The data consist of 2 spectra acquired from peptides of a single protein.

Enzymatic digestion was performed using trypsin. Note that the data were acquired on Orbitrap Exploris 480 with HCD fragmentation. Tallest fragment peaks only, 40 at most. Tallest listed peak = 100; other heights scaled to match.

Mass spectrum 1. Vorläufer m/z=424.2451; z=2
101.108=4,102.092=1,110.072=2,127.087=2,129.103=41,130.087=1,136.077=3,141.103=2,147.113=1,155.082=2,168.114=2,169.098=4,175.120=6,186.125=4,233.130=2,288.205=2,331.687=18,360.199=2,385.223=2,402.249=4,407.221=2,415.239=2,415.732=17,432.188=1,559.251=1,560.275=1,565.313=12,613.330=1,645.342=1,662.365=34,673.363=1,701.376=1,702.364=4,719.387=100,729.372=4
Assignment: KGPYNLR - 99%
Matched peaks:
a1 101.108
internal GP-CO 127.087
imm. Y 136.077
internal GP 155.082
b2-H2O 168.114
b2-NH3 169.098
y1 175.120
b2 186.125
y2 288.205
y5^2 331.687
y6^2 360.199
y3-NH3 385.223
y3 402.249
precursor-H2O^2 415.239
precursor-NH3^2 415.732
internal GPYN 432.188
y4 565.313
y5-NH3 645.342
y5 662.365
y6-NH3 702.364
y6 719.387

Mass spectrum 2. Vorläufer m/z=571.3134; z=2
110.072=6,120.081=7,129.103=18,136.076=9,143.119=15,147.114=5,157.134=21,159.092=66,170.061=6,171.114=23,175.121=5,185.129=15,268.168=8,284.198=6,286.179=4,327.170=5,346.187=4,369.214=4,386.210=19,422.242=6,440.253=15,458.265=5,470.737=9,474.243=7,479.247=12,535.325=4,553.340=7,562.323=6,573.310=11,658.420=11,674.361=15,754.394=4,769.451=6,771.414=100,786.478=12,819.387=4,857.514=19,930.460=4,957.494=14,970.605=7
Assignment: AIWPTVQGNR - 99%
Matched peaks:
a2 157.134
imm. W 159.092
y1 175.121
b2 185.129
y3 346.187
y7^2 386.210
y8-NH3^2 470.737
y4 474.243
y8^2 479.247
y5 573.310
y6 674.361
y7-NH3 754.394
y7 771.414
y8 957.494
Probable second peptide in the scan: VALAQSPLLTK (2+), giving y1 147.114, b2 171.114, b3 284.198, y6 658.420, y7 786.478, y8 857.514

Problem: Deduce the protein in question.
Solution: Uncharacterized protein (C3Y92_04955, A0A4P6HJI4, Solidesulfovibrio carbinolicus).

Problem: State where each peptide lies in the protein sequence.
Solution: AIWPTVQGNR (45-54), KGPYNLR (92-98).

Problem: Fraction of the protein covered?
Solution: The covered part amounts to 17 of 248 residues (7%).